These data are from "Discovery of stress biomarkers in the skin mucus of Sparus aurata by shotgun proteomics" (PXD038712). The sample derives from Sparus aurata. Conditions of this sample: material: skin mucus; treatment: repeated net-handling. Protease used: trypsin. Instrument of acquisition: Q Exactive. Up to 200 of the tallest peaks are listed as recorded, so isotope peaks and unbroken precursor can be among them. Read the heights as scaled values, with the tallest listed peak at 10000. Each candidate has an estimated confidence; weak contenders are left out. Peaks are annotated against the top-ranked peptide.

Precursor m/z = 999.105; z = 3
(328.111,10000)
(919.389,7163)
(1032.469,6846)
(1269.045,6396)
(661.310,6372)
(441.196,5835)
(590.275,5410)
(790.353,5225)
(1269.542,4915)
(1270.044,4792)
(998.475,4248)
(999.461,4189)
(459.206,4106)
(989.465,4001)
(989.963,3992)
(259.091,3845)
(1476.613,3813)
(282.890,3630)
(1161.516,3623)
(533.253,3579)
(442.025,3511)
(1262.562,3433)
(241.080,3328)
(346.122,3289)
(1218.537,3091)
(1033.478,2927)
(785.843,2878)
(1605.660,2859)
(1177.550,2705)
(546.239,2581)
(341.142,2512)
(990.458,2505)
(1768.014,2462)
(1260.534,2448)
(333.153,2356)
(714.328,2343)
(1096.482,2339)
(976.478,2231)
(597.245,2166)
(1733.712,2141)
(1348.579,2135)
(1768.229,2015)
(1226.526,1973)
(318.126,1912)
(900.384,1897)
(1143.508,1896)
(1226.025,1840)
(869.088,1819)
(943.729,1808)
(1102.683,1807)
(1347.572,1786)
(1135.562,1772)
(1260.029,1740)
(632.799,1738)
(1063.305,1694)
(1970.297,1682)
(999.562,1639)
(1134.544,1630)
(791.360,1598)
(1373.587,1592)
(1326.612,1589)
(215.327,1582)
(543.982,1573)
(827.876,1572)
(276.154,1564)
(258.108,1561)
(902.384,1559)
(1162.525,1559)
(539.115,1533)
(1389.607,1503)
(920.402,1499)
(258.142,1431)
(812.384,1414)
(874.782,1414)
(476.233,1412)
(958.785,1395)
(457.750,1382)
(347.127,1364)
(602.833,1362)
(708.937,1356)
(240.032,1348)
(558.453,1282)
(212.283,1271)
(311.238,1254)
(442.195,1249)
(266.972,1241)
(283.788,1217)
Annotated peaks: {"328.11": "b3-H2O", "919.39": "y9", "1032.47": "y10", "1269.05": "y22 2+", "661.31": "y7", "441.20": "b4-H2O", "590.28": "y6", "790.35": "y8", "1269.54": "y22 2+ iso1", "1270.04": "y22 2+ iso2", "459.21": "b4", "259.09": "b2", "1476.61": "b12", "1161.52": "y11", "533.25": "y5", "1262.56": "y12", "241.08": "b2-H2O", "346.12": "b3", "1218.54": "b10", "1033.48": "y10 iso1", "1605.66": "b13", "546.24": "b5", "1260.53": "y22-H2O 2+ iso1", "1733.71": "b14", "1348.58": "b11 iso1", "318.13": "a3", "1143.51": "y11-H2O", "1347.57": "b11", "1260.03": "y22-H2O 2+", "791.36": "y8 iso1", "1373.59": "y13-NH3", "276.15": "y2", "258.11": "EQ internal", "1162.53": "y11 iso1", "258.14": "y2-H2O", "476.23": "y4", "347.13": "b3 iso1"}
Peptide candidates:
#1 (ac)-SESLSC(cam)VEQREEEQTELEEAGGAEEK [99%]
Chemical formula: C119H191N33O55S
Intensity explained: 56%
Bonds covered: 18 of 25
Source protein: SNF2 related chromatin remodeling ATPase 5 (SMARCA1, A0A671UXN3)
Residues: 2-27
Protein's organism: Sparus aurata
Observed mass: 2994.293 Da
Residues the ladder does not order: S1-E2, C6-R10, A23-E24, E25-K26